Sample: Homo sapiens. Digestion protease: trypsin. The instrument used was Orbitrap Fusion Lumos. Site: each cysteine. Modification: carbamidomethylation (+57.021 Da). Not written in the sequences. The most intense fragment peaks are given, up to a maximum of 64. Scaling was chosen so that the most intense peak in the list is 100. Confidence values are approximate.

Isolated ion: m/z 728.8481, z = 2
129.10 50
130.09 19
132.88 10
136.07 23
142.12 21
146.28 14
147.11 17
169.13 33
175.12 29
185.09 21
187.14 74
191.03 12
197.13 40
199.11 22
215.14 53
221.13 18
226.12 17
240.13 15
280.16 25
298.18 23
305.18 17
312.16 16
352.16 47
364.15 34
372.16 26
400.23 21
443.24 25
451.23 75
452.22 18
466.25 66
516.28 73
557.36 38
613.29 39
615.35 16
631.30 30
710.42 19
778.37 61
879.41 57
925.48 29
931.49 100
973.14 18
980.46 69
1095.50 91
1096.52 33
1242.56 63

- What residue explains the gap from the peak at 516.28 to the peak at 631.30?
  A difference of 115.02 is observed; it matches serine (S) with formylation, residue mass 115.03.

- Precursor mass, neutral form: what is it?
  The m/z less the proton mass (1.00728), all multiplied by 2, is 1455.682 Da.

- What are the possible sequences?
  1. LTFDTTFS[+27.9949]PNTGK: 90%

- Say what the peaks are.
  1095.50: y10 | 187.14: a2 | 516.28: y5 | 980.46: y9 | 1242.56: y11 | 778.37: y7 | 879.41: y8 | 215.14: b2 | 129.10: y1-H2O | 197.13: b2-H2O | 613.29: y6-H2O | 364.15: int TFD | 631.30: y6 | 130.09: y1-NH3 | 305.18: y3 | 147.11: y1

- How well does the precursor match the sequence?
  Error -4.5 ppm vs. calculated m/z 728.8514.

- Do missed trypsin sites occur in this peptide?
  None.

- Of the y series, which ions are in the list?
  y1, y3, y5, y6, y7, y8, y9, y10 and y11.